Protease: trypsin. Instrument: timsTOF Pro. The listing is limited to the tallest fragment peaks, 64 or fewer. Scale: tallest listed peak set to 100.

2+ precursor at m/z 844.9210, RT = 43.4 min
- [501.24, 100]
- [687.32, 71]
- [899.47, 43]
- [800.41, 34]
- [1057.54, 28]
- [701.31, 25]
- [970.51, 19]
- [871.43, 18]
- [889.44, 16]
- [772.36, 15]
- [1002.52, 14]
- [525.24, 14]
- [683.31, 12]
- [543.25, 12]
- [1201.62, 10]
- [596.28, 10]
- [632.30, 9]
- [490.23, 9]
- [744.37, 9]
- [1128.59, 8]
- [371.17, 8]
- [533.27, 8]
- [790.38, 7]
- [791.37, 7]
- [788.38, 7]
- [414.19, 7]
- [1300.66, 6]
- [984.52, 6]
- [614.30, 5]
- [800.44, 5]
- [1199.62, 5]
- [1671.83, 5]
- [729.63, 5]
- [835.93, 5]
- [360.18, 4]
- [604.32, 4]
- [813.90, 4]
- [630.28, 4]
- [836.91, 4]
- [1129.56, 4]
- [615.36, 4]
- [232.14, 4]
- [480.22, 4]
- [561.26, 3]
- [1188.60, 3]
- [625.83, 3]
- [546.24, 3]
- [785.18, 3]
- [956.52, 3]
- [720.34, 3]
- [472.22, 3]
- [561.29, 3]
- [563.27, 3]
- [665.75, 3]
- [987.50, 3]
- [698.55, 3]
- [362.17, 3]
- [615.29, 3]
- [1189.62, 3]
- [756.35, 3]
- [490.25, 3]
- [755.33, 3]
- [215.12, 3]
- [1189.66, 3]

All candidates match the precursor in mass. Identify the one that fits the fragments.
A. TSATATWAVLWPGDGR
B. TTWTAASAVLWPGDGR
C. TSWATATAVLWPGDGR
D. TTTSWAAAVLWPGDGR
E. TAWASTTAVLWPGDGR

B, that is, TTWTAASAVLWPGDGR.

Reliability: confident
Ion assignments: y2-NH3 at 215.12, y2 at 232.14, b3-H2O at 371.17, b4-H2O at 472.22, b4 at 490.23, y5 at 501.24, b5-H2O at 543.25, b5 at 561.26, b6-H2O at 614.30, b6 at 632.30, y6 at 687.32, b7-H2O at 701.31, b8-H2O at 772.36, b8 at 790.38, y7 at 800.41, precursor-H2O++ at 835.93, b9-H2O at 871.43, b9 at 889.44, y8 at 899.47, y9 at 970.51, b10-H2O at 984.52, b10 at 1002.52, y10 at 1057.54, y11 at 1128.59, b11 at 1188.60, y12 at 1199.62, y13 at 1300.66